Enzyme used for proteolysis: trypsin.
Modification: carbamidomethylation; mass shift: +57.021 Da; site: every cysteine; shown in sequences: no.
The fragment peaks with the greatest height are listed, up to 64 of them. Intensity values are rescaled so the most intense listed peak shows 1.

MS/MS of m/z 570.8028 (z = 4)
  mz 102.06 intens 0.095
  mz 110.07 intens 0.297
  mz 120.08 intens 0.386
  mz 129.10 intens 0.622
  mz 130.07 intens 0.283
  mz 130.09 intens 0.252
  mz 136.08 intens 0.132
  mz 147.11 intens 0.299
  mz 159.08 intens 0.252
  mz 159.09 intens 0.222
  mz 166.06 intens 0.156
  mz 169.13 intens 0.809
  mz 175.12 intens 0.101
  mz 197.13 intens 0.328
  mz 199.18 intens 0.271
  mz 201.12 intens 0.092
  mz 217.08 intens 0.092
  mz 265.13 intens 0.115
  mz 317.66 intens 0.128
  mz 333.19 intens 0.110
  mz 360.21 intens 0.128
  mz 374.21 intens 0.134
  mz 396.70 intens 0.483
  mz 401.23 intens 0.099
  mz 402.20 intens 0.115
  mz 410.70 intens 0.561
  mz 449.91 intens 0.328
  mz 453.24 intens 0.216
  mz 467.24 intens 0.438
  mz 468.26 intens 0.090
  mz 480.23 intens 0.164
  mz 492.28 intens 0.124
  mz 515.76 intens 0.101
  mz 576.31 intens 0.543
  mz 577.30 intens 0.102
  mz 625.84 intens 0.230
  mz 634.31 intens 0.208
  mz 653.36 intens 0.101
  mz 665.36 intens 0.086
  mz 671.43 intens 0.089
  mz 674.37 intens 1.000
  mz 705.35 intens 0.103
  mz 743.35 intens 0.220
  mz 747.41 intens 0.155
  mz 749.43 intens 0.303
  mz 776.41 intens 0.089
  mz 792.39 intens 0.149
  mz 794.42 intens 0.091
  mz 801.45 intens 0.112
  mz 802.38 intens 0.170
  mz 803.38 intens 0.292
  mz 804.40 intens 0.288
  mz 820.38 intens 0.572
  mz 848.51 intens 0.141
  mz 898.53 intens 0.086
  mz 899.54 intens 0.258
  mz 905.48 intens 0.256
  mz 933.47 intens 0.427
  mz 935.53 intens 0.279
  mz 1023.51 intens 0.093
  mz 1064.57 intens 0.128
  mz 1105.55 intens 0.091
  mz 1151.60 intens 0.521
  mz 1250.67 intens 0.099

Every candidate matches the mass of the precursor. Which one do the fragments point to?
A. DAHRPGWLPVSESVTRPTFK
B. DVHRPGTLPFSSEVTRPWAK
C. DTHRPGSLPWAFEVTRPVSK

DAHRPGWLPVSESVTRPTFK, choice A. Ion matches (b and y): 19 for A, 2 for B and 2 for C.

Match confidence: firm, 99%
Fragment matches:
102.06,Imm-E
110.07,Imm-H
120.08,Imm-F
129.10,y1-H2O+
130.09,y1-NH3+
147.11,y1+
159.08,a2+
159.09,Imm-W
169.13,internal PV-CO
197.13,internal PV
201.12,internal VT
217.08,internal SE
317.66,b6++
410.70,b7++
449.91,y12+++
467.24,b8++
468.26,y8++
480.23,b4+
492.28,y4+
515.76,b9++
576.31,y10++
625.84,y11++
665.36,y12-H2O++
674.37,y12++
749.43,y6+
792.39,a7+
802.38,b7-H2O+
820.38,b7+
905.48,a8+
933.47,b8+
935.53,y8+
1064.57,y9+
1151.60,y10+
1250.67,y11+